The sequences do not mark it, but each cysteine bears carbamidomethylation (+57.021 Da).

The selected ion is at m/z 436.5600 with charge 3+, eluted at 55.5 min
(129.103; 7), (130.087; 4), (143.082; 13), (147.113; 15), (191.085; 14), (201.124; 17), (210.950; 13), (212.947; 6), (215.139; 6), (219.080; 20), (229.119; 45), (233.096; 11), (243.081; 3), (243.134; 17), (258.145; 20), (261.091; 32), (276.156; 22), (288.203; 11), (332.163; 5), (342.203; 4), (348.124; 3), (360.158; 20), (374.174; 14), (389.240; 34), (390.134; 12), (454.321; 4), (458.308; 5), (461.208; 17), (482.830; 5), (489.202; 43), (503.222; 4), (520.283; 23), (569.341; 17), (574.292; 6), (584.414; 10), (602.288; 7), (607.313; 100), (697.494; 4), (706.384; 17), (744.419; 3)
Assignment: VEMEIVSMLEK
ID confidence: confident
Modifications: none | Chemical formula: C56H98N12O19S2 | Precursor error: +5.3 ppm | Explained intensity: 84% | Backbone bonds with an ion: 9 of 10 | Source protein: Tropomodulin-1 (TMOD1, P28289) | Protein positions: 298-308 | Organism: Homo sapiens | Order not fixed by the main ion series: V1-E2
Identified fragments:
| m/z | ion |
|---|---|
| 129.103 | y1-H2O |
| 130.087 | y1-NH3 |
| 147.113 | y1 |
| 191.085 | internal SM-CO |
| 201.124 | a2 |
| 215.139 | internal EI-CO |
| 219.080 | internal SM |
| 229.119 | b2 |
| 233.096 | internal EM-CO |
| 243.081 | internal EM-H2O |
| 243.134 | internal EI |
| 258.145 | y2-H2O |
| 261.091 | internal EM |
| 276.156 | y2 |
| 332.163 | a3 |
| 342.203 | internal EIV |
| 360.158 | b3 |
| 374.174 | internal MEI |
| 389.240 | y3 |
| 390.134 | internal EME |
| 461.208 | a4 |
| 489.202 | b4 |
| 520.283 | y4 |
| 574.292 | a5 |
| 602.288 | b5 |
| 607.313 | y5 |
| 706.384 | y6 |

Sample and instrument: Organism(s): Homo sapiens. The protein sample was treated with trypsin for digestion. Spectra were acquired by HCD fragmentation.